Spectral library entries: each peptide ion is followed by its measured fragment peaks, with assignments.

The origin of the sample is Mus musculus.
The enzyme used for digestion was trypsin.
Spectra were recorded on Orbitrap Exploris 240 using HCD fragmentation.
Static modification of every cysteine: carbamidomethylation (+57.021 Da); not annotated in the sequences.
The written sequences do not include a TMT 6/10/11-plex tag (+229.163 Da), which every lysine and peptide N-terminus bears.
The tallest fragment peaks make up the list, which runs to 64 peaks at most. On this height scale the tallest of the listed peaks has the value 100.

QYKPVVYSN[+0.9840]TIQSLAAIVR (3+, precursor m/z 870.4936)
136.074 10 imm Y
175.116 49 y1
176.157 7
188.156 6
228.103 10
230.166 76 cleaved tag
257.156 9 y2-NH3
330.229 14 a1
358.223 38 b1
387.264 7 y3
425.774 34
439.771 60 b3 2+
458.300 11 y4
488.299 9 b4 2+
493.290 15 a2
521.284 31 b2
521.319 7 int(YK)
523.833 75
529.337 20 y5
537.334 14
537.831 100 b5 2+
573.365 30
586.864 8
587.364 80 b6 2+
642.418 18 y6
654.897 15
668.894 33 b7 2+
692.418 8
712.409 20 b8 2+
720.412 15
721.412 17
723.420 15
729.448 45 y7
769.921 86 b9 2+
798.443 10
806.449 8
811.439 22 b10-H2O 2+
820.443 40 b10 2+
840.481 11 y8-NH3
850.540 8 a3
857.504 63 y8
862.988 9
864.823 9 precursor-NH3 3+
867.979 9 b11-H2O 2+
868.481 11 b11-H2O 2+ isotope
876.987 14 b11 2+
878.539 13 b3
941.014 13 b12 2+
941.514 20 b12 2+ isotope
970.587 22 y9
975.522 15 b13-H2O 2+
984.528 9 b13 2+
1016.599 8
1045.599 11
1071.633 52 y10
1074.652 11 b5
1173.722 10 b6
1186.658 20 y11
1218.168 8
1226.168 16
1273.686 45 y12
1436.750 43 y13
1535.820 24 y14
1731.932 50 y16
Chance of being right: 0.99

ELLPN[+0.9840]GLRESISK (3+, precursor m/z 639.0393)
110.070 7
115.085 5
120.079 4
136.074 6
143.116 5
188.157 4
230.166 47 cleaved tag
331.212 12 a1
359.207 37 b1
376.270 14 y1
444.295 12 a2
463.301 28 y2
466.267 4 y6-NH3 2+
472.290 52 b2
489.352 7
522.259 6
542.313 4
557.377 11 a3
559.832 100 y8 2+
562.329 4 b8 2+
576.383 12 y3
585.372 69 b3
594.342 6
607.322 4
608.833 6 y9-NH3 2+
617.344 11 y9 2+
657.357 7 y10-NH3 2+
663.414 22 y4
665.870 18 y10 2+
685.398 4
700.433 4
725.470 3
758.448 4
761.402 8
774.446 5 y5-H2O
778.951 7 y12 2+
779.430 6
779.922 7
792.453 18 y5
797.447 40 b5
843.472 5
854.468 13 b6
870.979 6
878.991 12
879.490 33
931.525 6 y6-NH3
944.510 3
960.530 12
961.531 21
964.539 14
967.551 4 b7
1076.554 3
1118.655 4 y8
1172.605 4
1173.607 7
1175.615 6
1233.683 4 y9
1313.709 3 y10-NH3
1330.731 8 y10
1598.847 4
1599.849 5
1600.847 6
1604.862 4
1606.863 5
Chance of being right: 0.99

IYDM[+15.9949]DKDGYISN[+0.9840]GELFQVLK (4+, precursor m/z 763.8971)
120.079 84 imm F
136.074 10 imm Y
165.100 9
183.110 5
200.136 5
228.099 5
228.109 7
230.166 34 cleaved tag
233.161 6
248.177 6
276.130 18 int(FQ)
302.094 6 int(N[+0.9840]GE)
315.254 7 a1
343.249 12 b1
376.270 75 y1
389.125 6 int(SN[+0.9840]GE)
447.307 8
489.352 100 y2
588.419 54 y3
588.829 5
621.333 24 b3
646.340 33
674.851 5
675.351 7
678.337 28 b7 2+
678.839 32 b7 2+ isotope
699.448 22 y4-NH3
706.848 8 b8 2+
707.351 9 b8 2+ isotope
716.475 29 y4
742.383 9
742.884 9
756.381 10
756.883 13
774.884 6
788.378 22 b9 2+
788.880 23 b9 2+ isotope
798.924 6
799.425 8
813.422 11
819.394 8 b5-CH4SO
831.424 5
844.922 9 b10 2+
845.424 12 b10 2+ isotope
863.539 11 y5
883.394 5 b5
888.937 5
913.948 7
914.450 21
933.958 5
942.963 5
945.948 10 b12 2+
946.447 15 b12 2+ isotope
974.956 5
992.981 13
1006.979 13
1007.480 26
1024.982 6
1025.483 10
1038.981 11 b14 2+
1039.478 28
1050.525 5
1064.021 8
1096.021 6
Chance of being right: 0.90